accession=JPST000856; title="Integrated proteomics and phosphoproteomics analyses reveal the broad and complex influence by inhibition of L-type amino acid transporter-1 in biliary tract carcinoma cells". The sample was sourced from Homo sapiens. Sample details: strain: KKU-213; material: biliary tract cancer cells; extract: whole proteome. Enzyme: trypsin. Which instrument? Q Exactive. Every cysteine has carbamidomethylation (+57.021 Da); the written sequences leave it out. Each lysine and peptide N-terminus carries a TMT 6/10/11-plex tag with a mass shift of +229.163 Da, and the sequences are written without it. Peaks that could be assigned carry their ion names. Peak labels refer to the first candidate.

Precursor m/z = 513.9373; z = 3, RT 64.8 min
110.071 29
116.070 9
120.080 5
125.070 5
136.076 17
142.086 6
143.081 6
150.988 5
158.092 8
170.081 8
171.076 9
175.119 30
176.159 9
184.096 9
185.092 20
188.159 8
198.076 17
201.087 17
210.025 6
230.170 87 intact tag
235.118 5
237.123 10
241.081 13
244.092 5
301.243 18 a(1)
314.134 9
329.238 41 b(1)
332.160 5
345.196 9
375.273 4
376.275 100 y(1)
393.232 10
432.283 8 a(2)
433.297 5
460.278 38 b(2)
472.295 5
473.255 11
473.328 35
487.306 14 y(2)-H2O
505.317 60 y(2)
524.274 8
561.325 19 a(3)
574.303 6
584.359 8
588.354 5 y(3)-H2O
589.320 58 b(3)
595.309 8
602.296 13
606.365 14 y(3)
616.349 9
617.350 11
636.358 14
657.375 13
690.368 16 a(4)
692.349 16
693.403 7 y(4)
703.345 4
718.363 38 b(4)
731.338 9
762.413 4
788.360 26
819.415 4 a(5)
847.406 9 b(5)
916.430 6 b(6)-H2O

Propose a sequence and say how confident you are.
VMEEESTEK
How sure: 99%
Runners-up: none close

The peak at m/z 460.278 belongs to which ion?
m/z 460.278, ion b(2), the first 2 residues (VM), charge 1+.

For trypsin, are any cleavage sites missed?
It has none.